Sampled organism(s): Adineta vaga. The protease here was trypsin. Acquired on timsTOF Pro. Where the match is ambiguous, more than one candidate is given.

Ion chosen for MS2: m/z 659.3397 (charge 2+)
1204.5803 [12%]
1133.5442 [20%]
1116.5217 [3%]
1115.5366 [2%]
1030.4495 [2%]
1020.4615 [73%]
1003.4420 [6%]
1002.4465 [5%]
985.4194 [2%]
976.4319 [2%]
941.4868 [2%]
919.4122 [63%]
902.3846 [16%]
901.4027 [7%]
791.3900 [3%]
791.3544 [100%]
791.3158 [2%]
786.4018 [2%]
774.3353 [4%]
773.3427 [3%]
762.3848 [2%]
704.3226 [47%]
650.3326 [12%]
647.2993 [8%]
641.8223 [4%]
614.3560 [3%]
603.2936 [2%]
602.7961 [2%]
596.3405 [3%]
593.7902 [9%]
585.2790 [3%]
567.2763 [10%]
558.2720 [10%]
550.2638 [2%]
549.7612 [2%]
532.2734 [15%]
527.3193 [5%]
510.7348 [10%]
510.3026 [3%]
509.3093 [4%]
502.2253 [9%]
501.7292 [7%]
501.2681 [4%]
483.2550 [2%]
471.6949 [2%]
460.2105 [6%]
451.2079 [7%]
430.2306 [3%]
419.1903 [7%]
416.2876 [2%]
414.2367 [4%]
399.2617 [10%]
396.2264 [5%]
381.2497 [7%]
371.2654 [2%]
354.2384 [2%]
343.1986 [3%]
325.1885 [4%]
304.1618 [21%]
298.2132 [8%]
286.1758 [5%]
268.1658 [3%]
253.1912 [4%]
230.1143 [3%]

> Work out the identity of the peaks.
230.1143 = internal-TQ, 268.1658 = internal-ALT-H2O, 286.1758 = internal-ALT, 298.2132 = b3, 304.1618 = y2, 325.1885 = internal-LTQ-H2O, 343.1986 = internal-LTQ, 371.2654 = a4, 381.2497 = b4-H2O, 399.2617 = b4, 414.2367 = internal-ALTQ, 419.1903 = y3, 430.2306 = internal-LTQS, 451.2079 = y8-H2O 2+, 460.2105 = y8 2+, 501.7292 = y9-H2O 2+, 502.2253 = y9-NH3 2+, 509.3093 = b5-H2O, 510.7348 = y9 2+, 527.3193 = b5, 532.2734 = y4, 558.2720 = y10-H2O 2+, 567.2763 = y10 2+, 593.7902 = y11-H2O 2+, 596.3405 = b6-H2O, 602.7961 = y11 2+, 603.2936 = y11 2+ 13C, 614.3560 = b6, 647.2993 = y5, 650.3326 = precursor-H2O 2+, 704.3226 = y6, 773.3427 = y7-H2O, 774.3353 = y7-NH3, 786.4018 = b8, 791.3544 = y7, 901.4027 = y8-H2O, 902.3846 = y8-NH3, 919.4122 = y8, 1002.4465 = y9-H2O, 1003.4420 = y9-NH3, 1020.4615 = y9, 1115.5366 = y10-H2O, 1116.5217 = y10-NH3, 1133.5442 = y10, 1204.5803 = y11

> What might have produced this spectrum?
{"IALTQSGDLDER": "firm, 99%"}

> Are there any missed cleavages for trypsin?
Missed sites: 0.